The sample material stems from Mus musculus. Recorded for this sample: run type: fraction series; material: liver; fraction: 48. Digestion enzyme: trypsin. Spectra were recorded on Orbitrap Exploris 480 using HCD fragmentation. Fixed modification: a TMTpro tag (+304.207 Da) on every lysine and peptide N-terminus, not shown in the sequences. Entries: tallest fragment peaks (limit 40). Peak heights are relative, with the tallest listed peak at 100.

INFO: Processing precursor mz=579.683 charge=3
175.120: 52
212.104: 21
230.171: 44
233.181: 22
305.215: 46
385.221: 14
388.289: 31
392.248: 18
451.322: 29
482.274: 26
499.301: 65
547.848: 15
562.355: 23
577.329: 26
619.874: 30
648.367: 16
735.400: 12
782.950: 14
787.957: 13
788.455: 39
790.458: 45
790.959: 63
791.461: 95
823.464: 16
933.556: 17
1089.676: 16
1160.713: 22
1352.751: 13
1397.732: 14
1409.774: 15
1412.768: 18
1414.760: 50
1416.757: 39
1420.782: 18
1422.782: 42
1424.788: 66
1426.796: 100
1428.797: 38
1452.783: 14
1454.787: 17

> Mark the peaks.
y1 175.120
whole tag 305.215
y3-NH3 385.221
b1 392.248
y4-NH3 482.274
y4 499.301
b3 577.329
b7++ 619.874
b4 648.367
b5 735.400
y7 1089.676
y8 1160.713

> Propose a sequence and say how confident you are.
SGQASAKPNLR, 99%